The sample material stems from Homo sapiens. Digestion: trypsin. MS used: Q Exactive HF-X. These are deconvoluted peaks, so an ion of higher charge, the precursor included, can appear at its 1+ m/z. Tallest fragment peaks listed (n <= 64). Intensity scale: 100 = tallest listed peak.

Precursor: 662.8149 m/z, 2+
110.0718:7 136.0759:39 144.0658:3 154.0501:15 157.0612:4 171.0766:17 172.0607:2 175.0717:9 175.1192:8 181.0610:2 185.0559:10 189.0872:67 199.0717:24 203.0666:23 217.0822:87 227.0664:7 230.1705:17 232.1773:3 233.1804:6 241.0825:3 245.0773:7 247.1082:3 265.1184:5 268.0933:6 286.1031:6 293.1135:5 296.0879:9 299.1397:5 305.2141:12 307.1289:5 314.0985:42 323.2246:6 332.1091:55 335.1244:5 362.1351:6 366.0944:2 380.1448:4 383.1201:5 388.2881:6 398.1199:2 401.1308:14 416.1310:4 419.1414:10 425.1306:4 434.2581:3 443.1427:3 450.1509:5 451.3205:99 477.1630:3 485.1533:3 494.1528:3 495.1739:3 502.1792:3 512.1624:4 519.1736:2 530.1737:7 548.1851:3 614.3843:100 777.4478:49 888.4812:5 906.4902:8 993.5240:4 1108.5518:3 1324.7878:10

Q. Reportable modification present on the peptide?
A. Yes. What should be reported: a TMTpro tag on K8.

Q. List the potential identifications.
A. SEDSEYYK[TMTpro]
How sure: confident, 99%
Runners-up: none in contention

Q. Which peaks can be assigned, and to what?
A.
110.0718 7 n/a
136.0759 39 Y immonium
144.0658 3 n/a
154.0501 15 n/a
157.0612 4 n/a
171.0766 17 n/a
172.0607 2 n/a
175.0717 9 internal-DS-28
175.1192 8 n/a
181.0610 2 n/a
185.0559 10 internal-DS-18
189.0872 67 a2
199.0717 24 b2-18
203.0666 23 internal-DS
217.0822 87 b2
227.0664 7 internal-ED-18
230.1705 17 n/a
232.1773 3 n/a
233.1804 6 n/a
241.0825 3 n/a
245.0773 7 internal-ED
247.1082 3 n/a
265.1184 5 internal-EY-28
268.0933 6 n/a
286.1031 6 n/a
293.1135 5 internal-EY
296.0879 9 n/a
299.1397 5 n/a
305.2141 12 tag ion
307.1289 5 n/a
314.0985 42 b3-18
323.2246 6 n/a
332.1091 55 b3
335.1244 5 n/a
362.1351 6 internal-SEY-18
366.0944 2 n/a
380.1448 4 internal-SEY
383.1201 5 n/a
388.2881 6 n/a
398.1199 2 n/a
401.1308 14 b4-18
416.1310 4 n/a
419.1414 10 b4
425.1306 4 n/a
434.2581 3 n/a
443.1427 3 n/a
450.1509 5 n/a
451.3205 99 y1
477.1630 3 n/a
485.1533 3 n/a
494.1528 3 n/a
495.1739 3 internal-DSEY
502.1792 3 n/a
512.1624 4 n/a
519.1736 2 n/a
530.1737 7 b5-18
548.1851 3 b5
614.3843 100 y2
777.4478 49 y3
888.4812 5 y4-18
906.4902 8 y4
993.5240 4 y5
1108.5518 3 y6
1324.7878 10 n/a

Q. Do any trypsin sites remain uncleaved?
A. It has none.

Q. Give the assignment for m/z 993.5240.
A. The peak at m/z 993.5240 is y5: the last 5 residues (SEYYK), charge 1+.

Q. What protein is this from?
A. Calsequestrin-2 (CASQ2, O14958), residues 173 to 180.

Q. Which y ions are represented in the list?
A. y1, y2, y3, y4, y5 and y6.